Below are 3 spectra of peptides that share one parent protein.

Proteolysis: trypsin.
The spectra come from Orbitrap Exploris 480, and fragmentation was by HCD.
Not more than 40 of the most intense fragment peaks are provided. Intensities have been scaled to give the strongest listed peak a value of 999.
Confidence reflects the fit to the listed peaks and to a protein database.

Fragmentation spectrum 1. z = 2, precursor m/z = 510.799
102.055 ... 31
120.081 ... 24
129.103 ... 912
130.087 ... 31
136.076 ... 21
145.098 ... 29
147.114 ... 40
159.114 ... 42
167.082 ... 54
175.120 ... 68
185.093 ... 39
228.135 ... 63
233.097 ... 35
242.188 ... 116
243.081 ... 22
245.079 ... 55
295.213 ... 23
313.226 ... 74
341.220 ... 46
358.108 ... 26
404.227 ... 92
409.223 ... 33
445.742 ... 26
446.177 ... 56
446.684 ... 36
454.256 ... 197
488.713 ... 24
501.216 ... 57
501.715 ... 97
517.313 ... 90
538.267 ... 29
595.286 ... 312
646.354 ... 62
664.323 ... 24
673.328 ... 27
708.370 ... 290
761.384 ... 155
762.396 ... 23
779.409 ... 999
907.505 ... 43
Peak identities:
mz,ion
175.120,y1 +R
409.223,y3 +YA
538.267,y4 +E
595.286,y5 +G
708.370,y6 +L
779.409,y7 +A
907.505,y8 +K
454.256,y8++
242.188,b2 +LK
313.226,b3 +A
445.742,y8-NH3++
295.213,b3-H2O
102.055,E immonium
136.076,Y immonium
Matches:
1) LKALGEYAR (very high)
Likely co-fragmented peptide: EMDELTQR [z=2] - y3 404.227, y4 517.313, y5 646.354, y6 761.384

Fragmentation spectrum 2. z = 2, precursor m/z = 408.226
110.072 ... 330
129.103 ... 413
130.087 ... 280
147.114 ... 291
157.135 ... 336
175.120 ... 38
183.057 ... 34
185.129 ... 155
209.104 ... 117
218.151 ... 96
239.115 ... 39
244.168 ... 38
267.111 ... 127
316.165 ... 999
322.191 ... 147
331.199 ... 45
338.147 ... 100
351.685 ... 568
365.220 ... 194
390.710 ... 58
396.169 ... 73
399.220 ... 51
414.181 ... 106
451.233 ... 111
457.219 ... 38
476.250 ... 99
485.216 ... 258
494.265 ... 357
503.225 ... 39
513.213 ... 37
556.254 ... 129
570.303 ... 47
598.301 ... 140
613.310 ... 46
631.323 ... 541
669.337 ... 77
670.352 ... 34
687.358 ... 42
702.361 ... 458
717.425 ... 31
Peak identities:
mz,ion
147.114,y1 +K
218.151,y2 +A
365.220,y3 +F
494.265,y4 +E
631.323,y5 +H
316.165,y5++
702.361,y6 +A
351.685,y6++
185.129,b2 +LA
322.191,b3 +H
451.233,b4 +E
598.301,b5 +F
669.337,b6 +A
129.103,y1-H2O
130.087,y1-NH3
476.250,y4-H2O
613.310,y5-H2O
157.135,a2
570.303,a5
399.220,precursor-H2O++
209.104,int. AH
239.115,int. HE-CO
267.111,int. HE
338.147,int. AHE
396.169,int. HEF-H2O
414.181,int. HEF
485.216,int. AHEF
110.072,H immonium
Matches:
1) LAHEFAK (very high)

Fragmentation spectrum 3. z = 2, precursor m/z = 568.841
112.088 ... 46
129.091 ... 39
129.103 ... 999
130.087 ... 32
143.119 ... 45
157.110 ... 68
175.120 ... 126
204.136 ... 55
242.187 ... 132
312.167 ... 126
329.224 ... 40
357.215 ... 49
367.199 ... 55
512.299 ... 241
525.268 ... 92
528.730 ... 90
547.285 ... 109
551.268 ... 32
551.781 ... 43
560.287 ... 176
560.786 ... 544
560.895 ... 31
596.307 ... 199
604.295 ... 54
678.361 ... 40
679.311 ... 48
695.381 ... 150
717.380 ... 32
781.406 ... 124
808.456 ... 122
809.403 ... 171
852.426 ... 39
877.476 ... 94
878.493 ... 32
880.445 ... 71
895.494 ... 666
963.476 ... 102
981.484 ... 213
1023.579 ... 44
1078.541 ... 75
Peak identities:
mz,ion
204.136,y2 +GK
367.199,y3 +Y
525.268,y5 +GT
596.307,y6 +A
695.381,y7 +V
808.456,y8 +L
895.494,y9 +S
1023.579,y10 +K
512.299,y10++
242.187,b2 +IK
329.224,b3 +S
129.103,y1-H2O
130.087,y1-NH3
678.361,y7-NH3
877.476,y9-H2O
Matches:
1) IKSLVAGTYGK (very high)

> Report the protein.
Phosphoribosylformylglycinamidine cyclo-ligase (purM, A0A4P6HQ43, Solidesulfovibrio carbinolicus).

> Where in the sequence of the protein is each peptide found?
IKSLVAGTYGK (25-35), LAHEFAK (73-79), LKALGEYAR (321-329).

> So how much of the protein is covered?
The peptides include 27 of the 353 residues of the protein (8%).